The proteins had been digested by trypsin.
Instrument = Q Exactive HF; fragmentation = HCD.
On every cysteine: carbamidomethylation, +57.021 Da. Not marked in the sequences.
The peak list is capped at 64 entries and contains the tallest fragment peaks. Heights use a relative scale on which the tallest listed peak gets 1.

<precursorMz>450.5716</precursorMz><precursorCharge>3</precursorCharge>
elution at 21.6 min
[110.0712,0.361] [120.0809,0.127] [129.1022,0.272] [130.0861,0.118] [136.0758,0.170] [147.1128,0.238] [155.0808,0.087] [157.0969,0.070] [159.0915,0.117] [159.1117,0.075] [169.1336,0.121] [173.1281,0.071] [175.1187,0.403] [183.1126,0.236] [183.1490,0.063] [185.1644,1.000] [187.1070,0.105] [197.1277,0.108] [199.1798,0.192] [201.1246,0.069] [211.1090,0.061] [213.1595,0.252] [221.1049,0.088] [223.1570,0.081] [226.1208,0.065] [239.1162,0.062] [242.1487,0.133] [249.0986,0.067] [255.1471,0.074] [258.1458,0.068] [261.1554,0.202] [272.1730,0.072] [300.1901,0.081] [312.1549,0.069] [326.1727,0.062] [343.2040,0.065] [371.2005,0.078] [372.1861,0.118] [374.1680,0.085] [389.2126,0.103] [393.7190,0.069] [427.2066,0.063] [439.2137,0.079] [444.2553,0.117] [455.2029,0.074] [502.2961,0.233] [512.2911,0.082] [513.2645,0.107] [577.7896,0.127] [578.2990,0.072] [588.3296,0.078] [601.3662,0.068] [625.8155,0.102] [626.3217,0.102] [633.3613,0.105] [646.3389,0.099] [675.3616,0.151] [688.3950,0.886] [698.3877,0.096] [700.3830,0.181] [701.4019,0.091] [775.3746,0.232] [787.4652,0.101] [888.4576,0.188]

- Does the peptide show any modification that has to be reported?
  None to report.

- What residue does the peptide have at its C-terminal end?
  Arginine, R.

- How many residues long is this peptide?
  A total of 13 residues.

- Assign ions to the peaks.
  175.1187 y1, 110.0712 immonium H, 129.1022 a2, 775.3746 y7, 888.4576 y8, 444.2553 y4, 513.2645 y9 2+, 626.3217 y12 2+ M+1, 625.8155 y12 2+, 646.3389 y6, 255.1471 y2-NH3, 272.1730 y2, 157.0969 b2, 343.2040 y3

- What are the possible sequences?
  VGPAHIEAMTAPR
Estimated probability: 0.99
Lower-ranked matches: none found

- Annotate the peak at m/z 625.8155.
  Ion: y12 2+. m/z: 625.8155. Corresponds to the last 12 residues (GPAHIEAMTAPR), charge 2+.